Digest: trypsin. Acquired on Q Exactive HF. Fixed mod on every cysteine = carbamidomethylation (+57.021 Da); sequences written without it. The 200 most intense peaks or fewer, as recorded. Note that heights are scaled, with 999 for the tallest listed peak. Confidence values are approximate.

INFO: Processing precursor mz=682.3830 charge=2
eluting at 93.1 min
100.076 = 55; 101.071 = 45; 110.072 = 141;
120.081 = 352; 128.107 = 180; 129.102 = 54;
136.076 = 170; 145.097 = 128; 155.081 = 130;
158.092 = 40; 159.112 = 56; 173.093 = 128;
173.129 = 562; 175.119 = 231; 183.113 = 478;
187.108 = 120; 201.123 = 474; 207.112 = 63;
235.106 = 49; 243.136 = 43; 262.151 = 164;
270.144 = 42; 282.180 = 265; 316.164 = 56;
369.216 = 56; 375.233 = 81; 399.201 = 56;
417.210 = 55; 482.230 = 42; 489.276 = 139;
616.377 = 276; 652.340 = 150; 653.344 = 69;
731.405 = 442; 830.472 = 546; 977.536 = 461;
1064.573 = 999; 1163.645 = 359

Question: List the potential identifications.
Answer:
  VTVSFVDQLLSR, 99%

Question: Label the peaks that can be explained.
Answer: y1 +R 175.119, y2 +S 262.151, y3 +L 375.233, y5 +QL 616.377, y6 +D 731.405, y7 +V 830.472, y8 +F 977.536, y8^2+ 489.276, y9 +S 1064.573, y10 +V 1163.645, b2 +VT 201.123, y1-17 158.092, b2-18 183.113, b3-18 282.180, b4-18 369.216, a2 173.129, int VS-28 159.112, int VS 187.108, int SF-28 207.112, int SF 235.106, Q immonium 101.071, F immonium 120.081

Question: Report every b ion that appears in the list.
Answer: b2.

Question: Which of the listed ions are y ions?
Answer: y1, y2, y3, y5, y6, y7, y8, y9 and y10.